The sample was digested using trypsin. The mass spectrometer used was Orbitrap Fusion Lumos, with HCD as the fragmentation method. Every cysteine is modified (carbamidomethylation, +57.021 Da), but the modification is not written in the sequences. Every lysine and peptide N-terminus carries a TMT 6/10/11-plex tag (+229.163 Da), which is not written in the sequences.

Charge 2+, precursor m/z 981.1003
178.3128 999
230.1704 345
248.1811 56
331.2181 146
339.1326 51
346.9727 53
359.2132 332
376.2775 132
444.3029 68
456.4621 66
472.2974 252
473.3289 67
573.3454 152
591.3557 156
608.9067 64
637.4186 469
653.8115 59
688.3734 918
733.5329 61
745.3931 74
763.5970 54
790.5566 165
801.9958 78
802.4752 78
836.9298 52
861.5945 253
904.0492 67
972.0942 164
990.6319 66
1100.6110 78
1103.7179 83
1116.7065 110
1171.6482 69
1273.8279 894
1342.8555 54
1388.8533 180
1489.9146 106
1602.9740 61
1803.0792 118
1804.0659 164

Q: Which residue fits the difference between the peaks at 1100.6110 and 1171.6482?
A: With a residue mass of 71.0371, alanine (A) matches the gap of 71.0372.

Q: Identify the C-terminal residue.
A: It is lysine (K).

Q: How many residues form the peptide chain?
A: Residues: 12.

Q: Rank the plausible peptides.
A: ELTN(+0.98)GILEAGKK
Conf.: 99%

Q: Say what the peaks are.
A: 376.28 = y1, 733.53 = y2, 790.56 = y3, 861.59 = y4, 990.63 = y5, 1103.72 = y6, 608.91 = y7++, 1273.83 = y8, 637.42 = y8++, 1388.85 = y9, 1489.91 = y10, 1602.97 = y11, 802.00 = y11++, 359.21 = b1, 472.30 = b2, 573.35 = b3, 688.37 = b4, 745.39 = b5, 1100.61 = b8, 1171.65 = b9, 331.22 = a1, 444.30 = a2, 972.09 = precursor-H2O++, 230.17 = cleaved tag

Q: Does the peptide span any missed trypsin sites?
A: 1 left uncut: after K11.

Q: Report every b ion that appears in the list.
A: b1, b2, b3, b4, b5, b8 and b9.